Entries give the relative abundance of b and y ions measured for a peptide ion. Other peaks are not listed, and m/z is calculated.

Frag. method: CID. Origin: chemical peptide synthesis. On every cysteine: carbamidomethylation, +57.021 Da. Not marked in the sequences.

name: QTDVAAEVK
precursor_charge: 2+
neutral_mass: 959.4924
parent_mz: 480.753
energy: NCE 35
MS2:
(832.441 1.1) [y8],
(814.394 2.9) [b8],
(731.393 12.6) [y7],
(715.326 4.9) [b7],
(616.366 5.8) [y6],
(586.283 0.9) [b6],
(517.298 100.0) [y5],
(515.246 1.0) [b5],
(446.261 36.3) [y4],
(444.209 1.9) [b4],
(416.724 0.4) [y8++],
(375.224 20.6) [y3],
(366.200 2.2) [y7++],
(345.140 0.7) [b3],
(308.687 0.1) [y6++],
(246.181 17.0) [y2],
(230.114 2.8) [b2],
(147.113 2.9) [y1]

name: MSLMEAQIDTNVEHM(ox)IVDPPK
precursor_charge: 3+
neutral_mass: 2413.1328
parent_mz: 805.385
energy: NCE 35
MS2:
(1751.863 0.2) [y15],
(1510.721 0.4) [y13],
(1462.655 4.3) [b13],
(1395.694 0.6) [y12],
(1333.613 2.0) [b12],
(1294.646 1.9) [y11],
(1234.544 2.0) [b11],
(1180.603 1.2) [y10],
(1142.053 51.8) [y20++],
(1134.521 7.6) [b20++],
(1120.501 3.7) [b10],
(1098.537 50.6) [y19++],
(1081.535 4.2) [y9],
(1041.995 99.4) [y18++],
(1037.468 49.8) [b18++],
(1019.454 3.7) [b9],
(979.955 4.4) [b17++],
(976.475 100.0) [y17++],
(952.492 5.6) [y8],
(930.420 7.4) [b16++],
(911.954 63.7) [y16++],
(904.427 8.4) [b8],
(876.435 36.2) [y15++],
(815.433 4.3) [y7],
(812.406 5.4) [y14++],
(791.343 11.5) [b7],
(755.864 20.4) [y13++],
(698.350 11.9) [y12++],
(668.398 6.3) [y6],
(663.284 8.0) [b6],
(592.247 7.7) [b5],
(590.805 2.0) [y10++],
(555.314 2.9) [y5],
(541.271 3.8) [y9++],
(463.204 4.2) [b4],
(456.245 4.0) [y4],
(408.220 1.2) [y7++],
(341.218 40.5) [y3],
(332.164 11.2) [b3],
(278.160 0.8) [y5++],
(244.166 2.6) [y2]

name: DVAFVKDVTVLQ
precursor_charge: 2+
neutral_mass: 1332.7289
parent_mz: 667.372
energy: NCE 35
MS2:
(1218.709 3.3) [y11],
(1187.667 25.3) [b11],
(1119.641 1.2) [y10],
(1074.583 65.8) [b10],
(1048.604 2.1) [y9],
(975.515 12.2) [b9],
(901.535 6.1) [y8],
(874.467 22.0) [b8],
(802.467 5.2) [y7],
(775.398 2.9) [b7],
(674.372 0.1) [y6],
(660.372 2.1) [b6],
(609.858 16.0) [y11++],
(594.337 100.0) [b11++],
(560.324 2.0) [y10++],
(559.345 1.4) [y5],
(537.795 30.6) [b10++],
(532.277 15.2) [b5],
(524.805 0.6) [y9++],
(488.261 0.7) [b9++],
(460.277 8.8) [y4],
(433.208 7.9) [b4],
(388.203 1.0) [b7++],
(359.229 2.4) [y3],
(330.689 0.3) [b6++],
(286.140 3.7) [b3],
(260.160 14.2) [y2],
(215.103 4.0) [b2]

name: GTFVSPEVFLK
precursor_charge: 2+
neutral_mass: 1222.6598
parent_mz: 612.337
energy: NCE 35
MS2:
(1077.562 5.9) [b10],
(1065.598 4.6) [y9],
(964.477 7.8) [b9],
(918.529 23.7) [y8],
(819.461 100.0) [y7],
(817.409 10.5) [b8],
(732.429 53.7) [y6],
(718.341 2.3) [b7],
(635.376 1.1) [y5],
(589.298 4.0) [b6],
(583.826 9.8) [y10++],
(533.303 45.8) [y9++],
(506.334 3.6) [y4],
(492.245 25.7) [b5],
(459.768 0.6) [y8++],
(410.234 0.8) [y7++],
(407.265 15.2) [y3],
(405.213 27.8) [b4],
(318.192 0.3) [y5++],
(306.145 10.0) [b3],
(260.197 6.0) [y2]

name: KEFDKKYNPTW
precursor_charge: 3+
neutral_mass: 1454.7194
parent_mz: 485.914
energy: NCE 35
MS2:
(1053.536 0.1) [b8],
(1051.521 0.3) [y8],
(939.493 0.2) [b7],
(936.494 0.1) [y7],
(808.399 0.6) [y6],
(776.430 0.3) [b6],
(680.304 0.5) [y5],
(664.320 14.7) [y10++],
(648.335 3.1) [b5],
(626.322 100.0) [b10++],
(599.798 2.4) [y9++],
(575.798 3.0) [b9++],
(527.272 8.6) [b8++],
(526.264 0.4) [y8++],
(520.240 8.5) [b4],
(517.241 1.5) [y4],
(470.250 6.2) [b7++],
(468.751 13.2) [y7++],
(405.213 0.4) [b3],
(403.198 9.0) [y3],
(388.719 1.5) [b6++],
(324.671 0.1) [b5++],
(306.145 1.8) [y2],
(260.624 0.2) [b4++],
(258.145 0.4) [b2],
(205.097 19.7) [y1],
(203.110 0.4) [b3++]

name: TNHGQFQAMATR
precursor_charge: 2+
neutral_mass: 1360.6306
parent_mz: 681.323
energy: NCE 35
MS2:
(1187.526 2.1) [b11],
(1146.547 5.0) [y10],
(1086.479 3.2) [b10],
(1015.441 4.4) [b9],
(1009.488 38.9) [y9],
(952.467 11.3) [y8],
(884.401 4.3) [b8],
(824.408 20.0) [y7],
(813.364 4.5) [b7],
(685.305 0.4) [b6],
(677.340 0.8) [y6],
(630.799 5.4) [y11++],
(594.267 7.3) [b11++],
(573.777 100.0) [y10++],
(549.281 8.5) [y5],
(538.237 6.9) [b5],
(508.224 0.2) [b9++],
(505.248 0.7) [y9++],
(478.244 5.0) [y4],
(442.704 1.0) [b8++],
(412.708 0.4) [y7++],
(410.178 2.9) [b4],
(407.186 0.2) [b7++],
(353.157 7.5) [b3],
(347.204 5.8) [y3],
(343.156 0.4) [b6++],
(339.174 0.9) [y6++],
(276.167 2.0) [y2],
(216.098 0.5) [b2]

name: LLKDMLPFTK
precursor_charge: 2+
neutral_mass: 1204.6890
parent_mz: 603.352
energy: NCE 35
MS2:
(1092.612 0.7) [y9],
(1059.591 5.6) [b9],
(979.528 29.4) [y8],
(958.543 4.6) [b8],
(851.433 58.8) [y7],
(811.475 1.2) [b7],
(736.406 18.5) [y6],
(714.422 23.6) [b6],
(605.366 0.2) [y5],
(546.810 20.3) [y9++],
(530.299 0.8) [b9++],
(492.282 34.7) [y4],
(490.268 100.0) [y8++],
(470.297 10.7) [b4],
(406.241 0.2) [b7++],
(395.229 1.9) [y3],
(368.707 0.2) [y6++],
(355.270 2.5) [b3],
(303.186 0.1) [y5++],
(248.160 2.5) [y2],
(227.175 3.7) [b2]

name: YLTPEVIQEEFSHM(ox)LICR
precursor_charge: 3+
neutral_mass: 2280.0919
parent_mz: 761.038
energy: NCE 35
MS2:
(1337.598 0.1) [y10],
(1202.594 0.2) [b10],
(1079.512 0.3) [y8],
(1073.551 0.1) [b9],
(1059.522 2.2) [y17++],
(1002.979 89.0) [y16++],
(952.456 100.0) [y15++],
(944.509 0.4) [b8],
(932.444 0.5) [y7],
(917.440 0.2) [b15++],
(903.929 8.1) [y14++],
(845.412 0.3) [y6],
(839.408 4.5) [y13++],
(816.450 0.3) [b7],
(789.874 4.6) [y12++],
(733.332 6.0) [y11++],
(708.353 0.7) [y5],
(703.366 0.7) [b6],
(669.302 32.8) [y10++],
(604.781 0.7) [y9++],
(604.298 0.7) [b5],
(561.318 0.6) [y4],
(540.260 1.1) [y8++],
(475.255 0.1) [b4],
(466.726 0.2) [y7++],
(448.234 0.4) [y3],
(423.210 0.3) [y6++],
(378.202 8.8) [b3],
(335.150 0.3) [y2],
(277.155 5.9) [b2]

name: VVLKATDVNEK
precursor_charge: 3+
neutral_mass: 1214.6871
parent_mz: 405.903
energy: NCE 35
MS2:
(940.546 0.1) [b9],
(904.473 0.1) [y8],
(826.503 0.1) [b8],
(776.378 2.3) [y7],
(727.435 0.5) [b7],
(705.341 0.3) [y6],
(612.408 0.2) [b6],
(604.294 0.7) [y5],
(558.817 17.5) [y10++],
(535.298 0.2) [b10++],
(511.360 0.4) [b5],
(509.282 100.0) [y9++],
(489.267 1.3) [y4],
(470.777 0.1) [b9++],
(452.740 2.1) [y8++],
(440.323 0.1) [b4],
(390.198 1.4) [y3],
(388.693 0.2) [y7++],
(364.221 0.6) [b7++],
(353.174 0.3) [y6++],
(312.228 0.2) [b3],
(306.708 0.3) [b6++],
(302.650 0.2) [y5++],
(276.155 0.1) [y2],
(256.184 0.1) [b5++],
(245.137 0.2) [y4++],
(199.144 8.9) [b2],
(195.603 0.1) [y3++],
(147.113 0.2) [y1]

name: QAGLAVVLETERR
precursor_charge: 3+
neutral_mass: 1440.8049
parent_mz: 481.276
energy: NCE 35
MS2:
(1111.599 0.5) [b11],
(881.509 0.1) [b9],
(803.437 0.3) [y6],
(690.353 0.1) [y5],
(657.380 5.1) [y12++],
(639.382 0.3) [b7],
(634.354 0.5) [b12++],
(621.862 46.8) [y11++],
(593.351 2.0) [y10++],
(540.314 0.1) [b6],
(536.809 100.0) [y9++],
(501.291 45.0) [y8++],
(460.263 1.7) [y3],
(451.756 40.4) [y7++],
(441.246 0.4) [b5],
(402.222 7.5) [y6++],
(370.208 0.7) [b4],
(345.680 1.7) [y5++],
(331.220 1.1) [y2],
(281.159 1.8) [y4++],
(257.124 0.3) [b3],
(200.103 1.7) [b2],
(175.119 0.9) [y1],
(166.114 7.2) [y2++]